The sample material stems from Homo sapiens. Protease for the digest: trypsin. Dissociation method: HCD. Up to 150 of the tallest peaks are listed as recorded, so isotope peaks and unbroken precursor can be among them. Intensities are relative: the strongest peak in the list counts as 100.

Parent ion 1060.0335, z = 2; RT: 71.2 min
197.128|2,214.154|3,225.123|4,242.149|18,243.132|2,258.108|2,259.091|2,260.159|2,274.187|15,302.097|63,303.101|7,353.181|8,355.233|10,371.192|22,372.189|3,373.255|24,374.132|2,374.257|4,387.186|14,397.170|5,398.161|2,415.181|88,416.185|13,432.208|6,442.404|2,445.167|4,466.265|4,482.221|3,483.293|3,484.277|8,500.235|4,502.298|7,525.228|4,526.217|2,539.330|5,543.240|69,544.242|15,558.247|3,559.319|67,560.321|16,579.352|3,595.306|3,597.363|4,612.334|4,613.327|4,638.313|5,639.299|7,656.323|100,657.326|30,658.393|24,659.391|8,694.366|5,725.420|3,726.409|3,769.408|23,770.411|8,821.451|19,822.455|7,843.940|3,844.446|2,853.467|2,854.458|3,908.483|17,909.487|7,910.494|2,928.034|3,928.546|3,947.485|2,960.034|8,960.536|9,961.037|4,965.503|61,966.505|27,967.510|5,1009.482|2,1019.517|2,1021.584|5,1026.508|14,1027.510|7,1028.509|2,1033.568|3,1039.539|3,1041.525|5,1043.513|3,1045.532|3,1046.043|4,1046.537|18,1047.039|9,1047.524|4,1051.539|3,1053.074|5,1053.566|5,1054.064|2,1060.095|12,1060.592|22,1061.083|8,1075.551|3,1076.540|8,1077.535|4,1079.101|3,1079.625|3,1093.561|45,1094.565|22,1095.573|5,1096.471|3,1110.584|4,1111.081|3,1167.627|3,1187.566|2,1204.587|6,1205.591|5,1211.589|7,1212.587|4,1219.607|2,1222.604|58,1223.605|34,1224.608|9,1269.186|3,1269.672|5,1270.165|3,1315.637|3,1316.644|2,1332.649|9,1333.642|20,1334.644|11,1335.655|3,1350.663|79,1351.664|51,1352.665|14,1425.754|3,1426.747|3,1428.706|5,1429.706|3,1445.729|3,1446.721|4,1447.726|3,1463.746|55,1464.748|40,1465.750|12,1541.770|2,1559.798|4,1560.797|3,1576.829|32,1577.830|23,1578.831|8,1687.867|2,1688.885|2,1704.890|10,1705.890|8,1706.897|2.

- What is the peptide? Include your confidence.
  [+43.0058]-EELQLLQEQGSYVGEVVR [near certain]

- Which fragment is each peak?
  214.15 (internal LQ-28), 225.12 (internal EL-18), 242.15 (internal LQ), 243.13 (internal EL), 258.11 (internal QE), 274.19 (y2), 302.10 (b2), 303.10 (b2+i), 353.18 (internal ELQ-18), 355.23 (internal LQL), 371.19 (internal ELQ), 373.26 (y3), 374.26 (y3+i), 387.19 (a3), 397.17 (b3-18), 415.18 (b3), 416.19 (b3+i), 483.29 (internal QLLQ), 484.28 (internal ELQL), 502.30 (y4), 525.23 (b4-18), 526.22 (b4-17), 543.24 (b4), 544.24 (b4+i), 559.32 (y5), 560.32 (y5+i), 638.31 (b5-18), 639.30 (b5-17), 656.32 (b5), 657.33 (b5+i), 658.39 (y6), 659.39 (y6+i), 769.41 (b6), 770.41 (b6+i), 821.45 (y7), 822.46 (y7+i), 843.94 (y15-18(2+)), 844.45 (y15-18(2+)+i), 908.48 (y8), 909.49 (y8+i), 910.49 (y8+2i), 947.49 (y9-18), 965.50 (y9), 966.51 (y9+i), 967.51 (y9+2i), 1009.48 (b8-17), 1026.51 (b8), 1027.51 (b8+i), 1028.51 (b8+2i), 1075.55 (y10-18), 1076.54 (y10-17), 1077.54 (y10-17+i), 1093.56 (y10), 1094.57 (y10+i), 1095.57 (y10+2i), 1204.59 (y11-18), 1205.59 (y11-18+i), 1211.59 (b10), 1212.59 (b10+i), 1222.60 (y11), 1223.61 (y11+i), 1224.61 (y11+2i), 1332.65 (y12-18), 1333.64 (y12-17), 1334.64 (y12-17+i), 1335.66 (y12-17+2i), 1350.66 (y12), 1351.66 (y12+i), 1352.67 (y12+2i), 1445.73 (y13-18), 1446.72 (y13-17), 1447.73 (y13-17+i), 1463.75 (y13), 1464.75 (y13+i), 1465.75 (y13+2i), 1559.80 (y14-17), 1560.80 (y14-17+i), 1576.83 (y14), 1577.83 (y14+i), 1578.83 (y14+2i), 1687.87 (y15-17), 1688.89 (y15-17+i), 1704.89 (y15), 1705.89 (y15+i), 1706.90 (y15+2i)

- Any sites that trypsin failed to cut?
  None.

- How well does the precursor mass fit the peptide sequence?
  Error -3.2 ppm vs. calculated m/z 1060.0369.

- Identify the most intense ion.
  m/z 656.323 is due to b5, that is, the first 5 residues (EELQL), charge 1+.

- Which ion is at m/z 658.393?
  What appears at m/z 658.393 is y6, namely the last 6 residues (VGEVVR), charge 1+.